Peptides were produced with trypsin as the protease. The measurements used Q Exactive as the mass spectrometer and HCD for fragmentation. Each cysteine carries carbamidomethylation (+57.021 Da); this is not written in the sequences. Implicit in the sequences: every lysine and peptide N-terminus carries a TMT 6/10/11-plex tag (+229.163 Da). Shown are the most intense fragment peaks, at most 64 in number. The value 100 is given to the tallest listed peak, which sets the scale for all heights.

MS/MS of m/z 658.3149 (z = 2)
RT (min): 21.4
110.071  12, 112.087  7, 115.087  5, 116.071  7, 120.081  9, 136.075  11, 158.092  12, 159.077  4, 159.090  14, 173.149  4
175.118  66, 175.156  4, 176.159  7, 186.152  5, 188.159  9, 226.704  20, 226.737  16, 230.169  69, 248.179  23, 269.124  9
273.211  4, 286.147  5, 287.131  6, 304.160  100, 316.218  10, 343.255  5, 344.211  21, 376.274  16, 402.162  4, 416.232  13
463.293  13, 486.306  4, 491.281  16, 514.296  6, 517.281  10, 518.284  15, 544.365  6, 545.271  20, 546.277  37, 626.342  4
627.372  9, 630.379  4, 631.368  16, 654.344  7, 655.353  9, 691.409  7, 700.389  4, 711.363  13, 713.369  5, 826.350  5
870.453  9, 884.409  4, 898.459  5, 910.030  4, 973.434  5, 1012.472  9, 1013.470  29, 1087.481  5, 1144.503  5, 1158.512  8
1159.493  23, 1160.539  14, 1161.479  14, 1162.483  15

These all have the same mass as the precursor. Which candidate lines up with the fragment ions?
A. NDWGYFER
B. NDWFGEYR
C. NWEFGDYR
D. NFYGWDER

Candidate D, NFYGWDER.

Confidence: very high
Annotation:
mz,ion
304.160,y(2)
230.169,cleaved tag
175.118,y(1)
344.211,b(1)
491.281,b(2)
159.090,immonium W
711.363,b(4)
158.092,y(1)-NH3
136.075,immonium Y
316.218,a(1)
120.081,immonium F
1012.472,b(6)
654.344,b(3)
112.087,immonium R-NH3
287.131,y(2)-NH3
286.147,y(2)-H2O
626.342,a(3)
402.162,y(3)-NH3